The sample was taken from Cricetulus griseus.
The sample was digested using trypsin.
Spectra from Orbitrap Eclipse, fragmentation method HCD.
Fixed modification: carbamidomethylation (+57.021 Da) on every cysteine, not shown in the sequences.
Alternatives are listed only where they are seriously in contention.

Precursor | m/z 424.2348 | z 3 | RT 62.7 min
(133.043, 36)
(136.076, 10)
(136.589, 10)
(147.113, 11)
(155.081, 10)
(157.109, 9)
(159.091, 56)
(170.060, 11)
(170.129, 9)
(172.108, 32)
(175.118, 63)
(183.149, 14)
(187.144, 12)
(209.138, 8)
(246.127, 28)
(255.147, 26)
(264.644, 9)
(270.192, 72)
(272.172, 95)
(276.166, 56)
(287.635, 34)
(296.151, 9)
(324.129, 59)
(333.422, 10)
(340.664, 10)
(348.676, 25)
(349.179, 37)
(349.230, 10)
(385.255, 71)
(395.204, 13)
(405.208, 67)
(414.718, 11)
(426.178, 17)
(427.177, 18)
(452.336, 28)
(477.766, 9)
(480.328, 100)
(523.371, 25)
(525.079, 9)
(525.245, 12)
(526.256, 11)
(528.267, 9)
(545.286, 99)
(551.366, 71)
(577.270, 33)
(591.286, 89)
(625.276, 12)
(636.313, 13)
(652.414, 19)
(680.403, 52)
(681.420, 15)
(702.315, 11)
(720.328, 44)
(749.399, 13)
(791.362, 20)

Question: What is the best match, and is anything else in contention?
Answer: RIPLAEWETR
How sure: very high

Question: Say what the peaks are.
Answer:
480.33: b4+
591.29: y4+
270.19: b2+
551.37: b5+
405.21: y3+
175.12: y1+
276.17: y2+
159.09: W immonium
680.40: b6+
720.33: y5+
287.64: y4-NH3++
452.34: a4+
523.37: a5+
791.36: y6+
652.41: a6+
702.32: y5-H2O+
349.23: b3-H2O+
296.15: y4++
157.11: y1-H2O+
Likely co-fragmented peptide: GEHVPGFCLPR [z=3] - y2+ 272.17, b3+ 324.13, y3+ 385.26, y4+ 545.29, b6+ 577.27